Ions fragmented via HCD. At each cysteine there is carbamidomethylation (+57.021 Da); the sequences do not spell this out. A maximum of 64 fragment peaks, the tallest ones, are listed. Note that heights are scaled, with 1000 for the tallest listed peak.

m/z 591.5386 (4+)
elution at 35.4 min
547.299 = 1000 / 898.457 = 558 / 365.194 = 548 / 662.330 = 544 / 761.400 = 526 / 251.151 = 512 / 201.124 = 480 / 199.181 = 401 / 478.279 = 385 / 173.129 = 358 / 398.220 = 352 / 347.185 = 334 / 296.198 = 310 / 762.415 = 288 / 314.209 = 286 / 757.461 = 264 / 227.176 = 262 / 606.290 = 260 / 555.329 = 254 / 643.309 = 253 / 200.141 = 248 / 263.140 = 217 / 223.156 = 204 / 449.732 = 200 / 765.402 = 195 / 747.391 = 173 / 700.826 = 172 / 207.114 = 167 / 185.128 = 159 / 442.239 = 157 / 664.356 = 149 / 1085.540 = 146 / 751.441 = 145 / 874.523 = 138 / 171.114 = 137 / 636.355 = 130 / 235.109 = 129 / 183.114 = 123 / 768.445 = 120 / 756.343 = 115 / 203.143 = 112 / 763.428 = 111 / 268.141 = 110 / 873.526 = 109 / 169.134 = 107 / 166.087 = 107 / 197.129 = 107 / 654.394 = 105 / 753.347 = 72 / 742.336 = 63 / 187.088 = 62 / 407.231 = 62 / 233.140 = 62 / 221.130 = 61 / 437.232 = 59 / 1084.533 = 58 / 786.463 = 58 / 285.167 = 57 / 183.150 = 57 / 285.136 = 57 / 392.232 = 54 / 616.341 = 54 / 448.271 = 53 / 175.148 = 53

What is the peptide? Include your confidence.
NIHLWTPTDGGSWHVDQRPF - 99%

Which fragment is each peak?
y1	166.087
a2	200.141
int IH-CO	223.156
int IH	251.151
y2	263.140
int QR	285.167
b3-H2O	347.185
b3	365.194
int HLW	437.232
y7++	449.732
b4	478.279
y4	547.299
b16+++	606.290
y11++	643.309
y5	662.330
b5	664.356
y12++	700.826
y13-H2O++	742.336
b6-H2O	747.391
y6	761.400
b6	765.402
y7	898.457
y8	1084.533

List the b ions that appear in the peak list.
b3, b4, b5, b6 and b16.

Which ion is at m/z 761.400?
The ion observed at m/z 761.400 is y6. It represents the last 6 residues (VDQRPF), charge 1+.

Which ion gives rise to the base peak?
Peak m/z 547.299 -> y4: the last 4 residues (QRPF), charge 1+.

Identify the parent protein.
Glutamate-rich WD repeat-containing protein 1 (GRWD1, Q9BQ67), residues 238 to 257.